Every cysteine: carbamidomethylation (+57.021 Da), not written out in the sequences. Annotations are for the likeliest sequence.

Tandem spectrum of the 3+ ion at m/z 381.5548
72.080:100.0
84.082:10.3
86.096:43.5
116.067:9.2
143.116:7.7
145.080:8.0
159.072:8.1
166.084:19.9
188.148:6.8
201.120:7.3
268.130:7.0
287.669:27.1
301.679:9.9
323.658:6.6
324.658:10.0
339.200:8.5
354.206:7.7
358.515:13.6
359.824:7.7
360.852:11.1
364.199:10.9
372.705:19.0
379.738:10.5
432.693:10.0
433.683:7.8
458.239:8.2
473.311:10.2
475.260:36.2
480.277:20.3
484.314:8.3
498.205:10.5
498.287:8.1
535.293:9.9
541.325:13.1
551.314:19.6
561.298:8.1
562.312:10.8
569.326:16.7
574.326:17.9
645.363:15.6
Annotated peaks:
- Imm-V, 72.080
- Imm-L/I, 86.096
- y3, 475.260
- y4++, 287.669
- b5-H2O, 480.277
- b6-H2O, 551.314
- y4, 574.326
- b6, 569.326
- y5, 645.363
- b5, 498.287
- b3-H2O, 268.130
What it could be: {"EGVVLAVEK(carb)R": "35%"}

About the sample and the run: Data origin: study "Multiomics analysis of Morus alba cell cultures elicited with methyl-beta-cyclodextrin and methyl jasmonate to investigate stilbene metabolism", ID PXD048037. Source species: Morus alba. Cleaved with trypsin. Spectra were recorded on 6550 iFunnel Q-TOF LC/MS using CID fragmentation.